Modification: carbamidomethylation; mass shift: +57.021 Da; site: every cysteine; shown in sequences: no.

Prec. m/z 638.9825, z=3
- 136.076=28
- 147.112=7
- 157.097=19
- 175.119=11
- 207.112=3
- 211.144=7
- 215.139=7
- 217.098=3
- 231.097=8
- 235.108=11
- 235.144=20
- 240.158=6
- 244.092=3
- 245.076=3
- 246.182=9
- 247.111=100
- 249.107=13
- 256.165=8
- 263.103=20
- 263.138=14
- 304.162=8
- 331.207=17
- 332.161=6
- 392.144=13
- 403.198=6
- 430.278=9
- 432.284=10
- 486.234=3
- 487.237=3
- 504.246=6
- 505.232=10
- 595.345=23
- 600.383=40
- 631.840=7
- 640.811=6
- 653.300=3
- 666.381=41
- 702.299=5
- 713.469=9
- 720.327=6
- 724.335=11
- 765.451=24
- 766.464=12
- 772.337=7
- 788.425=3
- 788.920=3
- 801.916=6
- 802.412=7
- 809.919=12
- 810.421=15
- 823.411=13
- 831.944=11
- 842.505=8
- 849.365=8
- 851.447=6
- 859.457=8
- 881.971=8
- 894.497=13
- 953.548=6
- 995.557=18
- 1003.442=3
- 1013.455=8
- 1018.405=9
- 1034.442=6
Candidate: FDEITNEATEVAYSVVK (confidence 99%)
PTMs: none | Theoretical neutral mass: 1913.9258 Da | Precursor error: -0.1 ppm | Explained intensity: 33% | Cleavages seen: 13 of 16 | Organism: Synechocystis sp. | Neutral mass: 1913.926 Da | Order not fixed by the main ion series: F1-D2, T5-N6, S14-V15
Ions assigned:
136.08,imm. Y
147.11,y1
235.11,a2
246.18,y2
263.10,b2
392.14,b3
432.28,y4
505.23,b4
595.35,y5
666.38,y6
702.30,b6-H2O
720.33,b6
765.45,y7
849.37,b7
894.50,y8
995.56,y9
1003.44,b9-H2O

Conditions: The specimen is from Synechocystis sp. PCC 6803 substr. GT-S. The study aims to model the structure of the cyanobacterial phycobilisome core and its coupling to the photosystems. Isolated phycobilisome core preparations were cross-linked with an isotope-coded cross-linker, and the cross-links were identified by mass spectrometry. The cross-link restraints were combined with homology modeling. Sample details: treatment: BS3 chemical cross-linking. The protease used was trypsin. What were the spectra measured on? Q Exactive HF.